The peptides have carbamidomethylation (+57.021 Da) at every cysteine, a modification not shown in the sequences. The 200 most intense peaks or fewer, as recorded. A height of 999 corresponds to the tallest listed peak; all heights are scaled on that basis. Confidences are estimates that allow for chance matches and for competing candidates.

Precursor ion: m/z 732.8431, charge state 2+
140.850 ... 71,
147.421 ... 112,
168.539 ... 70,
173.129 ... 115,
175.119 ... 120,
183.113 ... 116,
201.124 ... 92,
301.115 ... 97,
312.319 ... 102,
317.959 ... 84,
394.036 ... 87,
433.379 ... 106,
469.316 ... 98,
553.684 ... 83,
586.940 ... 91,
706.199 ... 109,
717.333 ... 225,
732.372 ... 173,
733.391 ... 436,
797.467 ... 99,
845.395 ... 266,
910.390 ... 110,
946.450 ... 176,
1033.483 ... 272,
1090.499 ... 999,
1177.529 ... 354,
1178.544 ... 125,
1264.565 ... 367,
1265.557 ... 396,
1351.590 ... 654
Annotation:
175.119 y1
717.333 y5
845.395 y6
946.450 y7
1033.483 y8
1090.499 y9
1177.529 y10
1264.565 y11
1351.590 y12
201.124 b2
183.113 b2-H2O
173.129 a2
Top candidate: ISSSGSTQTFMYR, confident, 99%
Modified residues: none
Calculated monoisotopic mass: 1463.6715 Da
Error: +0.1 ppm
Intensity explained: 61%
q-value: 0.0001
Source protein: BRISC complex subunit FAM175B-like (LOC113497959, A0A7E5VZ35)
Position in protein: 142-154
Precursor neutral mass: 1463.672 Da
Order not fixed by the main ion series: T9-Y12

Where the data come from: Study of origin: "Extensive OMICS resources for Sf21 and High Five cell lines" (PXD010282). The study covers Spodoptera frugiperda and Trichoplusia ni. Sample conditions: strain: High Five; material: cells; extract: tryptic peptides, high pH reversed-phase prefractionated; method: MaxQuant Andromeda peak list, HCD FTMS. The enzyme used for digestion was trypsin. Fragment m/z values are singly charged equivalents where a charge could be assigned, and as recorded otherwise.